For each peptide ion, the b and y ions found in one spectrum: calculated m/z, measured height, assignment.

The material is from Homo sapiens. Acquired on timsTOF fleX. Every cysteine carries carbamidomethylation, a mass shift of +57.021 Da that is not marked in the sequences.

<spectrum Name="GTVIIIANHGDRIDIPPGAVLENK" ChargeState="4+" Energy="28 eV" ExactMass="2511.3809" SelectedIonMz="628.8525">
<mass>794.944 519.303 958.503 462.761 730.409 503.282 738.402 956.026 1071.587 258.145 261.156 1015.045 252.145 924.515 390.198 827.462 371.229 602.351 711.409 673.388 597.397 624.346</mass>
<I>100 66 62 57 54 49 49 48 45 41 41 41 37 36 34 30 24 23 22 14 7 6</I>
<annotation>"b15++" "y10++" "y18++" "y9++" "y7" "y4" "b14++" "b19++" "y20++" "b3" "y2" "y19++" "y4++" "y9" "y3" "y8" "b4" "y5" "y13++" "y6" "b6" "b12++"</annotation>
</spectrum>

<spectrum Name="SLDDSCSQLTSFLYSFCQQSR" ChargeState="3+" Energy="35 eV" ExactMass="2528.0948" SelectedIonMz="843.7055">
<mass>668.311 678.299 538.235 825.367 678.240 818.893 431.177 1188.547 912.399 518.268 1075.463 1006.415</mass>
<I>100 96 71 64 54 54 53 53 46 43 43 14</I>
<annotation>"y10++" "y5" "y8++" "y6" "b6" "y13++" "b4" "y9" "y7" "y4" "y8" "b9"</annotation>
</spectrum>

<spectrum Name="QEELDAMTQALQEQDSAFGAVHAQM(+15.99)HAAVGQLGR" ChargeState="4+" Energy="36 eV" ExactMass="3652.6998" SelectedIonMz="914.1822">
<mass>883.449 530.305 500.235 615.262 387.151 686.299 1269.119 473.283 1019.997 1117.483 918.387 817.340</mass>
<I>100 97 85 76 72 72 69 61 61 60 15 13</I>
<annotation>"y17++" "y5" "b4" "b5" "b3" "b6" "y24++" "y4" "y20++" "b10" "b8" "b7"</annotation>
</spectrum>

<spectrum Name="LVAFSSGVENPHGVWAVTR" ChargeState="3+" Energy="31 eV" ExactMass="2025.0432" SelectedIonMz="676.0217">
<mass>798.400 754.884 907.453 463.254 632.352 446.272 375.235 871.934 1022.553 788.441 711.368 431.265 648.323 213.160 605.329 925.500 890.462 956.987 633.323 284.197 568.802 1136.596 682.857 731.420 1265.639 511.780</mass>
<I>100 76 75 72 40 37 36 35 34 33 32 31 31 30 29 27 27 27 26 25 24 21 15 14 10 5</I>
<annotation>"y15++" "y14++" "y17++" "y8++" "y5" "y4" "y3" "y16++" "y9" "y7" "y13++" "b4" "b13++" "b2" "b6" "y8" "b9" "y18++" "y11++" "b3" "y10++" "y10" "y12++" "y6" "y11" "y9++"</annotation>
</spectrum>

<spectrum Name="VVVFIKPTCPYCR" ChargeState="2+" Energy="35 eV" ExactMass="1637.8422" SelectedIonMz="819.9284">
<mass>953.397 595.266 558.365 1081.492 298.213 1194.576 445.281 1440.713</mass>
<I>100 97 58 58 54 45 40 28</I>
<annotation>"y7" "y4" "b5" "y8" "b3" "y9" "b4" "y11"</annotation>
</spectrum>